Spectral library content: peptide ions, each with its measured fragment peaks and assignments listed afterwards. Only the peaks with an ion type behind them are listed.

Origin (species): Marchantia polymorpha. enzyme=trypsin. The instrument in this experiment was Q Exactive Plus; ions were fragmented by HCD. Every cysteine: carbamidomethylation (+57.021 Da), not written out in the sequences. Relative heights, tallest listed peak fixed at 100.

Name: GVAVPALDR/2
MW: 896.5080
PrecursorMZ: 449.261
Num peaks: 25
129.102 30 a2
141.102 3 int PA-CO
143.118 11 int VA-CO
157.097 35 b2
157.110 1 y1-H2O
169.097 4 int PA
171.112 2 int VA
175.119 15 y1
228.134 65 b3
273.120 1 y2-NH3
282.181 4 int PAL
286.163 22 y5++
299.207 9 a4
327.202 4 b4
335.698 1 y6++
386.202 1 y3-NH3
397.210 2 int PALD
403.230 2 y3
440.257 1 prec-H2O++
474.268 4 y4
553.307 2 y5-H2O
554.291 3 y5-NH3
571.319 100 y5
670.387 7 y6
741.423 23 y7
Chance of being right: 0.99

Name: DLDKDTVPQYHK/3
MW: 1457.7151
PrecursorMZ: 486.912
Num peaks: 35
101.071 17 imm. Q
110.071 15 imm. H
129.102 38 y1-H2O
130.086 9 y1-NH3
136.075 4 imm. Y
147.113 13 y1
197.128 5 int VP
198.123 5 int PQ-CO
201.123 59 a2
226.118 25 int PQ
229.118 13 b2
244.129 15 int DK
266.161 14 y2-H2O
273.133 7 int YH-CO
284.171 25 y2
301.128 17 int YH
336.676 46 y5++
345.177 5 int KDT
359.155 5 int DKD
389.181 12 int PQY
447.234 22 y3
460.204 8 int DKDT
472.238 5 b4
526.238 16 int PQYH
557.282 8 y4-H2O
558.271 8 y4-NH3
569.255 10 b5-H2O
575.293 11 y4
587.266 19 b5
660.316 6 a6
670.302 25 b6-H2O
672.345 100 y5
688.313 58 b6
769.373 6 b7-H2O
787.380 7 b7
Chance of being right: 0.99